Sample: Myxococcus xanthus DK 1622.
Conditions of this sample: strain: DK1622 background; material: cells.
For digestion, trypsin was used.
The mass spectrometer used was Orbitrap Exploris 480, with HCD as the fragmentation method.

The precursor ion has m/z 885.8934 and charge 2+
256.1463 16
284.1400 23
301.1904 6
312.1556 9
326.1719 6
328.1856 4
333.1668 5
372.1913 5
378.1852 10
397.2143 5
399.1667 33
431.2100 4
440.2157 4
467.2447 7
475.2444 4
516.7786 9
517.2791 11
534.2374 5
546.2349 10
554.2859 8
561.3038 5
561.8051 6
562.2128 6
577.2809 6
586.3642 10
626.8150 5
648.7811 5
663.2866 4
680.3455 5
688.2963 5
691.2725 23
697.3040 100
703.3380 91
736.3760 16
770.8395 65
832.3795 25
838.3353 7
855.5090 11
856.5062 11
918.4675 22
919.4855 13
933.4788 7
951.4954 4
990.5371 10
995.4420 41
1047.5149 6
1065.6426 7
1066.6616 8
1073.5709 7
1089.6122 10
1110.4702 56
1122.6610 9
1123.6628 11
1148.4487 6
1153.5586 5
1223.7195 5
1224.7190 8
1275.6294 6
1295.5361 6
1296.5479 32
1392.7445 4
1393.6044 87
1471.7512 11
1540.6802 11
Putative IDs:
1) MVFPWDYEPSTGDAR | firm
Formula: C80H111N19O25S; Theoretical neutral mass: 1769.7719 Da; Mass error: +0.2 ppm; Matched intensity: 65%; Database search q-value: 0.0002; From protein: Phosphoribosyl transferase domain protein (MXAN_1075, Q1DDD8); Position in protein: 223-237; Peptide ends: one end was not made by the enzyme
Fragment matches:
* 697.3040 = y12(2+)
* 703.3380 = y7
* 1393.6044 = y12
* 770.8395 = y13(2+)
* 1110.4702 = y10
* 995.4420 = y9
* 399.1667 = internal-PWD
* 1296.5479 = y11
* 832.3795 = y8
* 691.2725 = internal-PWDYE
* 284.1400 = internal-PW
* 256.1463 = internal-PW-CO
* 1540.6802 = y13
* 378.1852 = b3
* 546.2349 = internal-FPWD
* 648.7811 = y11(2+)
* 688.2963 = y12-H2O(2+)
* 431.2100 = internal-FPW